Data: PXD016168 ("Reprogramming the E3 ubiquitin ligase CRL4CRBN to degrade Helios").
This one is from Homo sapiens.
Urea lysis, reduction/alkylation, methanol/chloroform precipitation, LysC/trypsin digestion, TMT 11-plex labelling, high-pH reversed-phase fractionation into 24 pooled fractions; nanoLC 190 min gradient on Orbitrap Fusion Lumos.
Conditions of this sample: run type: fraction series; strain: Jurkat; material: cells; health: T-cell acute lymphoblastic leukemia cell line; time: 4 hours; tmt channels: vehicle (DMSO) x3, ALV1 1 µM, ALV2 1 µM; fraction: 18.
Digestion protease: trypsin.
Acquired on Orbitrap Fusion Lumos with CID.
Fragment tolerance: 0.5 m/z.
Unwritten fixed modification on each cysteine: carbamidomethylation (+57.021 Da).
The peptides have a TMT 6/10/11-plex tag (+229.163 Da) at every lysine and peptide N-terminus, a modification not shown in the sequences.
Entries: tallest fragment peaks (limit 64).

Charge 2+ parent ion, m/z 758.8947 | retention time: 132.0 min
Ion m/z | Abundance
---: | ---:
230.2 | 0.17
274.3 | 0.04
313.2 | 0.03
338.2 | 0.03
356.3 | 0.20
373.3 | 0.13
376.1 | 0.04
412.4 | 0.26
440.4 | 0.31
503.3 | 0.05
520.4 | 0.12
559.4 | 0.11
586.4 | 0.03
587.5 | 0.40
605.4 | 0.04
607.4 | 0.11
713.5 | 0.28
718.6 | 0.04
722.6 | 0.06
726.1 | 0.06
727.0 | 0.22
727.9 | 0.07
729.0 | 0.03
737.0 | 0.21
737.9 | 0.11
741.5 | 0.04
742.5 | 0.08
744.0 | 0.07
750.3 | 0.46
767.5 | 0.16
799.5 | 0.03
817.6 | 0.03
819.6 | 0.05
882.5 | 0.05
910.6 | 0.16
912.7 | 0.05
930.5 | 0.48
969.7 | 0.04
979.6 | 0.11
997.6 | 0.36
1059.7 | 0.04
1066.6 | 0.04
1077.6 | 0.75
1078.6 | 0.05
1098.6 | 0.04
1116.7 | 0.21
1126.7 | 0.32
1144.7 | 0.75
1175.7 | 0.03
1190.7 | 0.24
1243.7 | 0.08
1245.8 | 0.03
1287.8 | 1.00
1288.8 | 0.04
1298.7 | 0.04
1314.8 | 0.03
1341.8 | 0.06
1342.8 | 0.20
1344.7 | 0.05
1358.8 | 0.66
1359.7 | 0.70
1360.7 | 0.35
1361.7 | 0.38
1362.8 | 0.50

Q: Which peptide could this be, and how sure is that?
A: PIFYCSFPTR, 99%

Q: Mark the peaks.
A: 373.3 [y3+], 520.4 [y4+], 607.4 [y5+], 767.5 [y6+], 930.5 [y7+], 1077.6 [y8+], 1190.7 [y9+], 440.4 [b2+], 587.5 [b3+], 910.6 [b5+], 997.6 [b6+], 1144.7 [b7+], 1342.8 [b9+], 356.3 [y3-NH3+], 503.3 [y4-NH3+], 979.6 [b6-H2O+], 1126.7 [b7-H2O+], 412.4 [a2+], 559.4 [a3+], 722.6 [a4+], 882.5 [a5+], 969.7 [a6+], 1116.7 [a7+], 1314.8 [a9+], 750.3 [precursor-H2O++], 1078.6 [y8+ isotope]

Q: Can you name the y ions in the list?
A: y3, y4, y5, y6, y7, y8 and y9.